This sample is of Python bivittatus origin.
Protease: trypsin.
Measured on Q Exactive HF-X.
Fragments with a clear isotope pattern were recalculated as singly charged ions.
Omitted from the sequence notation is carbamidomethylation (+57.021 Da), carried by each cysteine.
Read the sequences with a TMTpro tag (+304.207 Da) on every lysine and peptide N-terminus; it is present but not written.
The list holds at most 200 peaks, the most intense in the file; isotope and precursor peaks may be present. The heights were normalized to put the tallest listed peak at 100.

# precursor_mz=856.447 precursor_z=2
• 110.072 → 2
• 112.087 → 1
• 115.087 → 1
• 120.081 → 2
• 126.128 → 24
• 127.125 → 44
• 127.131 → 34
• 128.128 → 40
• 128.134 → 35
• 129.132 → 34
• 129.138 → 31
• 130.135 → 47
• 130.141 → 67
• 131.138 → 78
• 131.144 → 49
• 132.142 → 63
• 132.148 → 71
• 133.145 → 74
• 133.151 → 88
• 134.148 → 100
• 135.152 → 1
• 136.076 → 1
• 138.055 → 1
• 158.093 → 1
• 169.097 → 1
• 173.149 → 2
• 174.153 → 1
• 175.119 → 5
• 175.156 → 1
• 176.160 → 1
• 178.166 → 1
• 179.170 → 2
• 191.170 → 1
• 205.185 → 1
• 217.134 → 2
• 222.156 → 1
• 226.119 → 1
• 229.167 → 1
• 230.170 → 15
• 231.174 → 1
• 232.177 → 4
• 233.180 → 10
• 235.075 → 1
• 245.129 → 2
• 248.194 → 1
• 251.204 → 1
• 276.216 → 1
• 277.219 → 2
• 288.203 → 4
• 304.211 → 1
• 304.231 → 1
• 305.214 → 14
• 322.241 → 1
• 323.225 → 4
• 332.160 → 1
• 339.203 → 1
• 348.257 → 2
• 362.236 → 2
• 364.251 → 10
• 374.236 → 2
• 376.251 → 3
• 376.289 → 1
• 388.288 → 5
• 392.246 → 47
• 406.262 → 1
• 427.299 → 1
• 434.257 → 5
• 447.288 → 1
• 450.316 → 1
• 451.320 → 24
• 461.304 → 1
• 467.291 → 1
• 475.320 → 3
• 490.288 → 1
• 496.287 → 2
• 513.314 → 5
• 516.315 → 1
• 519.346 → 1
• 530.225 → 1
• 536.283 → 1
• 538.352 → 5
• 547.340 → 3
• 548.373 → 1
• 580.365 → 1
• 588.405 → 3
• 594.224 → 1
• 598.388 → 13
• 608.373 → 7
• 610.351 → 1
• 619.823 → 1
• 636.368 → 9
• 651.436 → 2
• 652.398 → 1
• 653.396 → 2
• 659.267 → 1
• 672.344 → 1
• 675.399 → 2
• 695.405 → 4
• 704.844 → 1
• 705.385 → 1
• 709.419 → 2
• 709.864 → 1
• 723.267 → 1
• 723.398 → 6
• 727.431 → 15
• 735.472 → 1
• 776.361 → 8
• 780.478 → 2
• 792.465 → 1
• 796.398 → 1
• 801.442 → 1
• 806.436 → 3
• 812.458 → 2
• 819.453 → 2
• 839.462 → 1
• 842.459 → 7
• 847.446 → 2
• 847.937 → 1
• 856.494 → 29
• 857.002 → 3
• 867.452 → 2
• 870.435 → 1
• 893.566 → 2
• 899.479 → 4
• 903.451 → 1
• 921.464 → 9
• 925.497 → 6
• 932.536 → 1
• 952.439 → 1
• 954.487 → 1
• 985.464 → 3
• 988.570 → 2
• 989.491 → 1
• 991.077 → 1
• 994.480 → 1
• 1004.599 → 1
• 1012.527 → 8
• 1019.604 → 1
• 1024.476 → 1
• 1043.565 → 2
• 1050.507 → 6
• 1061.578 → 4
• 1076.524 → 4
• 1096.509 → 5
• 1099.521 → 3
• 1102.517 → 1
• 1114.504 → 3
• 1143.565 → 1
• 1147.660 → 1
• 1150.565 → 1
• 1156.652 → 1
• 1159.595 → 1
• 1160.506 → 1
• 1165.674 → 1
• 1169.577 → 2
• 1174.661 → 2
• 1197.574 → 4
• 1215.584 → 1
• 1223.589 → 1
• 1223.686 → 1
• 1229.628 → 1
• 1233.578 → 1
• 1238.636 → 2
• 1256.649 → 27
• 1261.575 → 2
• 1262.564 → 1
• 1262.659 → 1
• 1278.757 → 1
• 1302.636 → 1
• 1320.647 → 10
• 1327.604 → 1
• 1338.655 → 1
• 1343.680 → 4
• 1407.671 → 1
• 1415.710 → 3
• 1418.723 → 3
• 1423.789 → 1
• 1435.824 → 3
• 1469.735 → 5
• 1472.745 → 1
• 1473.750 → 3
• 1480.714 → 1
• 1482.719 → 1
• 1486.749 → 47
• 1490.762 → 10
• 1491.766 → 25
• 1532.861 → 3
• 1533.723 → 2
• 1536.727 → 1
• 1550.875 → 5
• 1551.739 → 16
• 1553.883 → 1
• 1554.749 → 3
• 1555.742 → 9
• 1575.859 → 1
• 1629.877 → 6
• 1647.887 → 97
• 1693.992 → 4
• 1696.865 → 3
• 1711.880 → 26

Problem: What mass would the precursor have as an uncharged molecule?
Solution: 1710.879 Da, i.e. (m/z − 1.00728) × 2.

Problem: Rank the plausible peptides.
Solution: SPFSM(ox)DEFK - firm, 99%

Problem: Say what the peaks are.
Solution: imm. F at 120.081 | tag reporter at 126.128 | tag reporter at 127.125 | tag reporter at 127.131 | tag reporter at 128.128 | tag reporter at 128.134 | tag reporter at 129.132 | tag reporter at 129.138 | tag reporter at 130.135 | tag reporter at 130.141 | tag reporter at 131.138 | tag reporter at 131.144 | tag reporter at 132.142 | tag reporter at 132.148 | tag reporter at 133.145 | tag reporter at 133.151 | tag reporter at 134.148 | tag reporter at 135.152 | whole tag at 305.214 | int. PFS at 332.160 | a1 at 364.251 | b1 at 392.246 | y1 at 451.320 | a2 at 461.304 | int. PFSM(ox)D at 594.224 | y2 at 598.388 | a3 at 608.373 | b3 at 636.368 | a4 at 695.405 | b4-H2O at 705.385 | y3-H2O at 709.419 | int. PFSM(ox)DE at 723.267 | b4 at 723.398 | y3 at 727.431 | b5-CH4SO at 806.436 | y4 at 842.459 | precursor-H2O++ at 847.446 | b5 at 870.435 | b6-CH4SO at 921.464 | y5-CH4SO at 925.497 | b6 at 985.464 | y5 at 989.491 | y6-CH4SO at 1012.527 | b7-CH4SO at 1050.507 | y6 at 1076.524 | b7 at 1114.504 | y7-CH4SO at 1159.595 | b8-CH4SO at 1197.574 | y7 at 1223.589 | a8 at 1233.578 | y8-CH4SO at 1256.649 | b8 at 1261.575 | y8-H2O at 1302.636 | y8 at 1320.647 | precursor at 1711.880

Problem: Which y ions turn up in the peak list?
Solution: y1, y2, y3, y4, y5, y6, y7 and y8.

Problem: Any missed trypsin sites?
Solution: No missed sites.

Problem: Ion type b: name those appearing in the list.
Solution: b1, b3, b4, b5, b6, b7 and b8.